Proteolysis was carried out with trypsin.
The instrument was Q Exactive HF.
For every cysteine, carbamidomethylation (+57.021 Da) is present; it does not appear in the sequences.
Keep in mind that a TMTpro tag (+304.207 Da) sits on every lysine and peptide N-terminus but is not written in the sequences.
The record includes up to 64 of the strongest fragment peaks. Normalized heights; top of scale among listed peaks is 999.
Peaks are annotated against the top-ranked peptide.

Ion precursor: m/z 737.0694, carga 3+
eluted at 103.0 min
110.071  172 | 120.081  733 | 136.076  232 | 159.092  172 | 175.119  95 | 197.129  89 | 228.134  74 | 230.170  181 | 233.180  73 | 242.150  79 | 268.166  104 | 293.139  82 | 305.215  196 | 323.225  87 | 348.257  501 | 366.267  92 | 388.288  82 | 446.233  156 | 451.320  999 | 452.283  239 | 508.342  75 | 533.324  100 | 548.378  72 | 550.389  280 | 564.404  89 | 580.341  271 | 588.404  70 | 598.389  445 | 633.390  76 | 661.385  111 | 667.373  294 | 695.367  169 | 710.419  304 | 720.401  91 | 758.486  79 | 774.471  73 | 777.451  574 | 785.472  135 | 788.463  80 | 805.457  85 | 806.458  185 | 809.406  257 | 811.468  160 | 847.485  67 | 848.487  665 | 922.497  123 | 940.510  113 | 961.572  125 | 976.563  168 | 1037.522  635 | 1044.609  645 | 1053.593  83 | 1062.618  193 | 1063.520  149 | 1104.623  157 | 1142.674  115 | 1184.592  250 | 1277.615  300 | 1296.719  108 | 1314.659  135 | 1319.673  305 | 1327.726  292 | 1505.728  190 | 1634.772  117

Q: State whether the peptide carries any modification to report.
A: Negative.

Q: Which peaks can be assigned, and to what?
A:
| m/z | ion |
|---|---|
| 451.320 | y_1 |
| 120.081 | imm. F |
| 1037.522 | b_6 |
| 598.389 | y_2 |
| 667.373 | a_3 |
| 580.341 | b_2 |
| 809.406 | b_4 |
| 1184.592 | b_7 |
| 452.283 | b_1 |
| 305.215 | intact tag |
| 159.092 | imm. W |
| 695.367 | b_3 |
| 922.497 | b_5 |

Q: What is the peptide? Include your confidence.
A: FQDNLDFIQWFK (confidence 0.99)

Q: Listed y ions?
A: y1 and y2.

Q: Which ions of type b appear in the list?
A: b1, b2, b3, b4, b5, b6 and b7.

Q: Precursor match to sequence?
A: Referenced to the computed m/z of 737.0694, the error is 0.0 ppm.